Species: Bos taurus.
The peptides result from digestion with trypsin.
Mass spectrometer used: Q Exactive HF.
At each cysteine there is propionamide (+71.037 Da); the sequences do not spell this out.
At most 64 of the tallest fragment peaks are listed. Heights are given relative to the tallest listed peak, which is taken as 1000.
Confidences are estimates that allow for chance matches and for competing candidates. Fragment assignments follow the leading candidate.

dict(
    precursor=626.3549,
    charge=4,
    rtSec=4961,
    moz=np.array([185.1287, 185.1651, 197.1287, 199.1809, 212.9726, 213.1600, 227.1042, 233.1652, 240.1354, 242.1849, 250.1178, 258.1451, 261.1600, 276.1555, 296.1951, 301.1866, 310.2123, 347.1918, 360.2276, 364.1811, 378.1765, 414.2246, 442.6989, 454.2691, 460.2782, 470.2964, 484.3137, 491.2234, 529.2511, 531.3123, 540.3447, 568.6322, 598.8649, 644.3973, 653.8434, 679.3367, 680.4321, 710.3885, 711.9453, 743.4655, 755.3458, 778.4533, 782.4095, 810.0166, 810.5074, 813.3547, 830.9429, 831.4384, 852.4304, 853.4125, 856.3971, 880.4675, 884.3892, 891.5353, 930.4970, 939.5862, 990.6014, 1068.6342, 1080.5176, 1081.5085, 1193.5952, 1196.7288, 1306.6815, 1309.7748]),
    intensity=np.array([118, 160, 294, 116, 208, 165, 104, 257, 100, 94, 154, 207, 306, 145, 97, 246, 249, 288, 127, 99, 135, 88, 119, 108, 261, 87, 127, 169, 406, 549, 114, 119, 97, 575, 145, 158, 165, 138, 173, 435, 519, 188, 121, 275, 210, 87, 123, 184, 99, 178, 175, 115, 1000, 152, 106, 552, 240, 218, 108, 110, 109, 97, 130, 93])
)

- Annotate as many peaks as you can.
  {"int. LA": 185.1287, "int. VL-CO": 185.1651, "int. PV": 197.1287, "int. VL": 213.1600, "int. PE": 227.1042, "int. LK": 242.1849, "y2-H2O": 258.1451, "y2": 276.1555, "int. PVV": 296.1951, "int. PVL": 310.2123, "y3": 347.1918, "b6^2": 378.1765, "b3": 414.2246, "b7^2": 442.6989, "int. KEPV": 454.2691, "y4": 460.2782, "y9^2": 470.2964, "int. LLKE": 484.3137, "b8^2": 491.2234, "b4": 529.2511, "y5": 531.3123, "y15^3": 540.3447, "y11^2": 598.8649, "y6": 644.3973, "b11^2": 653.8434, "int. PVLLKE": 680.4321, "y13^2": 711.9453, "y7": 743.4655, "b6": 755.3458, "b13^2": 782.4095, "y15^2": 810.0166, "b14^2": 830.9429, "b14^2 iso1": 831.4384, "a7": 856.3971, "b15^2": 880.4675, "b7": 884.3892, "y9": 939.5862, "y10": 1068.6342, "b9": 1080.5176, "b10": 1193.5952, "y11": 1196.7288, "b11": 1306.6815}

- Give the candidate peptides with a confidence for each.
  AWRDPEEPVLLKEPVVLALAEK 99%

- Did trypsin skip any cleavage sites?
  2 left uncut: after R3 and K12.